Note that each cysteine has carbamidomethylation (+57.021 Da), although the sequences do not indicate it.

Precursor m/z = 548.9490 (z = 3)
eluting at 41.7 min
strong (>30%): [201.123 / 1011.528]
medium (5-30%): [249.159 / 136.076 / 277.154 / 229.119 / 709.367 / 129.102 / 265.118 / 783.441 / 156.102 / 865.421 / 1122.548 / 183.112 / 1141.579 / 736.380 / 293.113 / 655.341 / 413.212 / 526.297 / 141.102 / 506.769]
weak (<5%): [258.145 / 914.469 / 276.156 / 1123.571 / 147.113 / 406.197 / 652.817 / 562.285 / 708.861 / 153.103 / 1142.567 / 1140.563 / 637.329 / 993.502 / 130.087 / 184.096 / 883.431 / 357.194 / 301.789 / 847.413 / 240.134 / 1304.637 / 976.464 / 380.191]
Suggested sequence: DILYEPMKELHEK (0.99)
Mods: none
Chemical formula: C74H117N17O23S
Calculated mass: 1643.8229 Da
Precursor mass error: +1.4 ppm
Share of listed intensity explained: 83%
Cleavages seen: 10 of 12
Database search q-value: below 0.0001
From protein: PEX19 protein (SMACR_05585, A0A8S8ZGQ8)
Protein's organism: Sordaria macrospora
Stretches of unproven order: D1-I2, L3-Y4
Peak labels: y1-H2O+ = 129.10, y1-NH3+ = 130.09, imm. Y = 136.08, y1+ = 147.11, a2+ = 201.12, b2+ = 229.12, int LY-CO = 249.16, y2-H2O+ = 258.15, int YE-CO = 265.12, y2+ = 276.16, int LY = 277.15, int YE = 293.11, int PMK = 357.19, int ELH = 380.19, int LYE = 406.20, y3+ = 413.21, y4+ = 526.30, y9-NH3++ = 562.29, y5-H2O+ = 637.33, y5+ = 655.34, y11++ = 708.86, int PMKELH = 736.38, y6+ = 783.44, y7+ = 914.47, y8-H2O+ = 993.50, y8+ = 1011.53, y9-H2O+ = 1122.55, y9+ = 1140.56

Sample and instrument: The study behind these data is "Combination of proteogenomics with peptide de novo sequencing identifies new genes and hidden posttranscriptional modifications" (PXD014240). Material from Sordaria macrospora was analysed. Recorded for this sample: strain: R19027 (wild type); genotype: wild type; genome: PRJNA391581; material: mycelium; time: 7 days; medium: BMM liquid medium; method: trypsin digestion, pH 8. Enzyme used for proteolysis: trypsin.